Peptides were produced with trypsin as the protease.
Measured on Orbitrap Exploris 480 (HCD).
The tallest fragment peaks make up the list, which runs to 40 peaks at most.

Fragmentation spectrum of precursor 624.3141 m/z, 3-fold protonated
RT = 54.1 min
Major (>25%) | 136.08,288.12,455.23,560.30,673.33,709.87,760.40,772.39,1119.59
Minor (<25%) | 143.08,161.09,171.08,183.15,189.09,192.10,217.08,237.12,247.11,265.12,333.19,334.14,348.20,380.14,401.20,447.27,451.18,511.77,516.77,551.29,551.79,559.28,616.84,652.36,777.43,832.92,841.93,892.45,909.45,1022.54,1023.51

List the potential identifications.
STYTDALPLHVNPETGR - 99%

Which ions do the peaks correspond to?
136.08: immonium Y
161.09: a2
171.08: b2-H2O
189.09: b2
217.08: int TD
237.12: int TY-CO
247.11: int TY-H2O
265.12: int TY
288.12: int TDA
333.19: y3
334.14: b3-H2O
348.20: int PLH
380.14: int YTD
401.20: int TDAL
447.27: int PLHV
451.18: int YTDA
455.23: y8++
511.77: y9++
551.29: y10-H2O++
551.79: y10-NH3++
559.28: y5
560.30: y10++
616.84: y11++
652.36: y12++
673.33: y6
709.87: y13++
760.40: y14++
772.39: y7
832.92: y15-H2O++
841.93: y15++
892.45: y16++
909.45: y8
1022.54: y9
1119.59: y10

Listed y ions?
y3, y5, y6, y7, y8, y9, y10, y11, y12, y13, y14, y15 and y16.